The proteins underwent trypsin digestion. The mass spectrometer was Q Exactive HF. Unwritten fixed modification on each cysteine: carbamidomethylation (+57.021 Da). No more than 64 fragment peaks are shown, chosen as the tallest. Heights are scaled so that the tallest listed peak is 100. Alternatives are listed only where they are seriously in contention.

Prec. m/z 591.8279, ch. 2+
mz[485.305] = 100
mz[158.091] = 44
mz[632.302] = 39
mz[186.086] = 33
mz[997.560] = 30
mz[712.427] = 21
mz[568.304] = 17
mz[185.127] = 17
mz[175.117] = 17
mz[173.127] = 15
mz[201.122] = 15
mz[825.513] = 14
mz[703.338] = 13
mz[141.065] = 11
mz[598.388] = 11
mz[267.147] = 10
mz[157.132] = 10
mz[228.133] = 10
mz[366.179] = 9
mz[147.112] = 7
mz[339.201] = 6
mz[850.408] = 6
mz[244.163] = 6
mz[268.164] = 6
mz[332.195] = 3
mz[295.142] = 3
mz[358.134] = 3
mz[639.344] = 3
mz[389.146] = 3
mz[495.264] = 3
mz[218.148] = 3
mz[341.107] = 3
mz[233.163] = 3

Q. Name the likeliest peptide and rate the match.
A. NAGDLNIPGLAK
ID confidence: high, 99%
Alternatives: none in contention

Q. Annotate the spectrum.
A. 147.112 is y1, 218.148 is y2, 485.305 is y5, 598.388 is y6, 712.427 is y7, 825.513 is y8, 997.560 is y10, 186.086 is b2, 358.134 is b4, 201.122 is y2-17, 341.107 is b4-17, 158.091 is a2, 157.132 is internal-LA-28, 185.127 is internal-LA, 228.133 is internal-LN, 268.164 is internal-IPG, 339.201 is internal-PGLA

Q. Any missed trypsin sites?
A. None were missed.

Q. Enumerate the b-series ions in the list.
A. b2 and b4.

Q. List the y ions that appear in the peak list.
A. y1, y2, y5, y6, y7, y8 and y10.

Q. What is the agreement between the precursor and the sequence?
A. Referenced to the computed m/z of 591.8275, the error is +0.7 ppm.